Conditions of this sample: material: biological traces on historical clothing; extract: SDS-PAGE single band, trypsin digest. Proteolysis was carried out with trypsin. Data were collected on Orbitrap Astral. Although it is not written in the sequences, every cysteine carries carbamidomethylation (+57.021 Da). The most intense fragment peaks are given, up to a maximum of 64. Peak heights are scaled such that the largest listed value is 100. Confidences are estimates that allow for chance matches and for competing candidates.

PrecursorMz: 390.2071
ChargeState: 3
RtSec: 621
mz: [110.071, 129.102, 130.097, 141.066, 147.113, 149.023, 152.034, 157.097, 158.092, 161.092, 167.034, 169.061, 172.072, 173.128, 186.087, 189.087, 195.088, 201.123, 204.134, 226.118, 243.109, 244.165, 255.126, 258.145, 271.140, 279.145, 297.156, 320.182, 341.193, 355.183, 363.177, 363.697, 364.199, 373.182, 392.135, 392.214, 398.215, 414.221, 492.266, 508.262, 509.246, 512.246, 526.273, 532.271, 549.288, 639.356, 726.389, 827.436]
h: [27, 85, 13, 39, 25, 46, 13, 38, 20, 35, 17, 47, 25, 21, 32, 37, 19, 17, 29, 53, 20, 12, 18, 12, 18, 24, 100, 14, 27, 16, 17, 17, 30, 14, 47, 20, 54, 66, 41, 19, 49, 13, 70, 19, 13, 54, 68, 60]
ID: ANGVTSIQGHGK, probability 0.99
Modified residues: none
Formula: C48H81N17O17
Matched intensity: 69%
Bonds covered: 11 of 11
Precursor neutral mass: 1167.599 Da
Order not fixed by the main ion series: none
Peak labels:
147.113 → y1
204.134 → y2
341.193 → y3
398.215 → y4
526.273 → y5
639.356 → y6
320.182 → y6(2+)
726.389 → y7
363.697 → y7(2+)
827.436 → y8
414.221 → y8(2+)
492.266 → y10(2+)
549.288 → y11(2+)
186.087 → b2
243.109 → b3
129.102 → y1-H2O
509.246 → y5-NH3
255.126 → y5-NH3(2+)
355.183 → y7-NH3(2+)
169.061 → b2-NH3
512.246 → b6-H2O
158.092 → a2
157.097 → internal-GV
161.092 → internal-TS-CO
172.072 → internal-NG
173.128 → internal-VT-CO
189.087 → internal-TS
195.088 → internal-GH
201.123 → internal-VT
258.145 → internal-GVT
271.140 → internal-NGV
110.071 → imm. H